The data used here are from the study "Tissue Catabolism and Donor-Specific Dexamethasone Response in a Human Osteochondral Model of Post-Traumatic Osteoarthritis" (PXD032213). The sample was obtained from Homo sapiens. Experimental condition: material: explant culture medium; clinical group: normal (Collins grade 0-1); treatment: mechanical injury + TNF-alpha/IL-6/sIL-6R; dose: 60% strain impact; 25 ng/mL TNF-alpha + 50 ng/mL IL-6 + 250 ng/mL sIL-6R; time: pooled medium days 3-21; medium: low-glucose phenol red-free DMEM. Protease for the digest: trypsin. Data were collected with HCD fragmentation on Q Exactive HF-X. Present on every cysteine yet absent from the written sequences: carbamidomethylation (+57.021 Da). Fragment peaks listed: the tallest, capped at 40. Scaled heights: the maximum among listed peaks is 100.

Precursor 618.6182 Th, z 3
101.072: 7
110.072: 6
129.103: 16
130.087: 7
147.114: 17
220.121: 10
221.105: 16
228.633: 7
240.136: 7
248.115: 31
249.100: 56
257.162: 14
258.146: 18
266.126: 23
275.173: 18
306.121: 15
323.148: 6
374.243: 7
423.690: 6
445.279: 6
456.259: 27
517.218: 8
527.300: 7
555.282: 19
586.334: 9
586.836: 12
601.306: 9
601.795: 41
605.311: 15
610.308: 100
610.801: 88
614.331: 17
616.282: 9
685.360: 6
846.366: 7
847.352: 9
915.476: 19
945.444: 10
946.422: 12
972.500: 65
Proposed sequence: TPHSGAAEEDSSASAPPSR
ID confidence: uncertain
Measured neutral mass: 1852.833 Da
Annotated peaks:
immonium H	110.07
y4-NH3++	220.12
y4++	228.63
y4	456.26
y5	527.30
y6	614.33
y7	685.36
Probably mixed in: QHGPNVCAVQK (2+, m/z 619.31): y1 147.11, b2 266.13, y2 275.17, b3 323.15, y3 374.24, y4 445.28, y5 605.31, y8 915.48, y9 972.50